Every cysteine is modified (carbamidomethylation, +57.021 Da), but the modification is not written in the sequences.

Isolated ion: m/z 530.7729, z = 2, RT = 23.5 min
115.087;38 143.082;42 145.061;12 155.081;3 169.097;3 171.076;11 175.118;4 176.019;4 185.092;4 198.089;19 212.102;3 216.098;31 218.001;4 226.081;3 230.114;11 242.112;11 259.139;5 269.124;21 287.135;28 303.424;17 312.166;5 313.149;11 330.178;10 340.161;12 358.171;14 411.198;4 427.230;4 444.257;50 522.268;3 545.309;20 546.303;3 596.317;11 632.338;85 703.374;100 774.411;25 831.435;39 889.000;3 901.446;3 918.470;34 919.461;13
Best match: AASGAASTPATR
Assignment confidence: almost certain
Mods: none; Monoisotopic mass: 1059.5309 Da; Precursor error: +0.3 ppm; Explained intensity: 86%; Bond coverage: 8 of 11; Protein match: F-box-like/WD repeat-containing protein ebi (Dvir\GJ17774, B4LTL0); Species: Drosophila virilis; Stretches of unproven order: P9-T11
Ion assignments: 175.118 y1 | 444.257 y4 | 545.309 y5 | 632.338 y6 | 703.374 y7 | 774.411 y8 | 831.435 y9 | 918.470 y10 | 143.082 b2 | 230.114 b3 | 287.135 b4 | 358.171 b5 | 259.139 y2-NH3 | 330.178 y3-NH3 | 427.230 y4-NH3 | 901.446 y10-NH3 | 212.102 b3-H2O | 269.124 b4-H2O | 340.161 b5-H2O | 411.198 b6-H2O | 115.087 a2 | 145.061 int(SG) | 169.097 int(PA) | 198.089 int(ASG-H2O) | 216.098 int(ASG)

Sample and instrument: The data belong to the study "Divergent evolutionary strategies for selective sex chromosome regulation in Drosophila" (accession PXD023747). Biological source: Drosophila virilis. Sample details: treatment: FLAG-only control pull-down; extract: anti-FLAG affinity purification, on-bead tryptic digest. The enzyme used for digestion was trypsin. Instrument and fragmentation method: Q Exactive HF, HCD.